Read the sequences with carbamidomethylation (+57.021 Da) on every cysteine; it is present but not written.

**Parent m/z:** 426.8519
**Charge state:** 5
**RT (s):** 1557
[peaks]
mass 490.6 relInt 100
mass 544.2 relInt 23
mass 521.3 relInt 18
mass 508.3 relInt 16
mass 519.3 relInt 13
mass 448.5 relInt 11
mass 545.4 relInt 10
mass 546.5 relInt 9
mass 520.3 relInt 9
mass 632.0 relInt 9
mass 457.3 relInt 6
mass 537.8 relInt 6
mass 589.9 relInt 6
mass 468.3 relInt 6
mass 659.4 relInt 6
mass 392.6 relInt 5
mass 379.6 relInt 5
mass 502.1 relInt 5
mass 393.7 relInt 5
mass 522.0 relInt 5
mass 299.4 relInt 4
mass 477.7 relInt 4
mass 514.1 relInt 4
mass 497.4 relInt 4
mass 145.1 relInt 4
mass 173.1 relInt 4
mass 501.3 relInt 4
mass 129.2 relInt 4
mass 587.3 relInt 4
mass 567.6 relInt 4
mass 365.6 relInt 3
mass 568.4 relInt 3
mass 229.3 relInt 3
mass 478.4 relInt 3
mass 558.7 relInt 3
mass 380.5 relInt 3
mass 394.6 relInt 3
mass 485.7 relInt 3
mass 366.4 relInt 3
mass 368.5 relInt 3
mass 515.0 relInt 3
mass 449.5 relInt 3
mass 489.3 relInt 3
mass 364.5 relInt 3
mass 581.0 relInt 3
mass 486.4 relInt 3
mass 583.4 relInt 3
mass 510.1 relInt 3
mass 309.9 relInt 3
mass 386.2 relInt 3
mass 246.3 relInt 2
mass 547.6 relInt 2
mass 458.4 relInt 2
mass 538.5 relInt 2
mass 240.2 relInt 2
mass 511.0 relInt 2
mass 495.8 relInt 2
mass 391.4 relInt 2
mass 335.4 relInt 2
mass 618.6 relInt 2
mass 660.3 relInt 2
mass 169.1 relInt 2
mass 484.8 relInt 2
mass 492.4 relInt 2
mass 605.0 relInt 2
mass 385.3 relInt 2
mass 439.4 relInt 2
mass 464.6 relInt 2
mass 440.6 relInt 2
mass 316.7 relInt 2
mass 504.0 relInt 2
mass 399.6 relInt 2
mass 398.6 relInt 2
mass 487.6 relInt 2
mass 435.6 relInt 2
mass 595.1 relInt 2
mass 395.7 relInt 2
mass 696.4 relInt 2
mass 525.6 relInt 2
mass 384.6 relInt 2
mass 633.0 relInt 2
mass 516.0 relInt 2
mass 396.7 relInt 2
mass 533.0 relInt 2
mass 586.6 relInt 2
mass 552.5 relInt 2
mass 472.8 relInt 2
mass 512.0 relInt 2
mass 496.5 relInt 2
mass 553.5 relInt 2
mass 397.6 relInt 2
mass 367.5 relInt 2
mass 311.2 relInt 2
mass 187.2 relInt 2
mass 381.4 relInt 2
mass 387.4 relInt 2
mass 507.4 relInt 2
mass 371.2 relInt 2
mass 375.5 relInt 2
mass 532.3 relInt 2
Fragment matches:
173.1: b2
448.5: y10^2
457.3: y5
458.4: y5 M+1
501.3: b5
519.3: b11^2
544.2: y18^3
632.0: y14^2
Proposed peptides:
  TAAEKPAAKPAAKPAAAKPAAAK (confidence 99%)
Modified residues: none
Share of listed intensity explained: 15%
Cleavages seen: 6 of 22
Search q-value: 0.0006
Protein match: Polyhydroxyalkanoate granule-associated protein GA2 (PP_5007, Q88D21)
Protein positions: 187-209
Measured neutral mass: 2129.223 Da
Order taken from the database: T1-A2, A3-K5, P6-K9, P10-A11, A12-K13, P14-K18, P19-K23

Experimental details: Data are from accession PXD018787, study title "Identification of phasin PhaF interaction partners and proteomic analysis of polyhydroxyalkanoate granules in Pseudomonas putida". The specimen is from Pseudomonas putida KT2440. Recorded for this sample: strain: KT2440; material: soluble cell lysate, Ni-Sepharose eluate; treatment: His6-PhaF bait pull-down; medium: M63 nitrogen-limited minimal medium with 15 mM sodium octanoate; time: 24 hours; extract: Ni-Sepharose affinity elution. Proteolytic enzyme: trypsin. Data were collected with CID fragmentation on LTQ Orbitrap Velos. Low-resolution MS/MS; allow 0.5 m/z on fragment masses.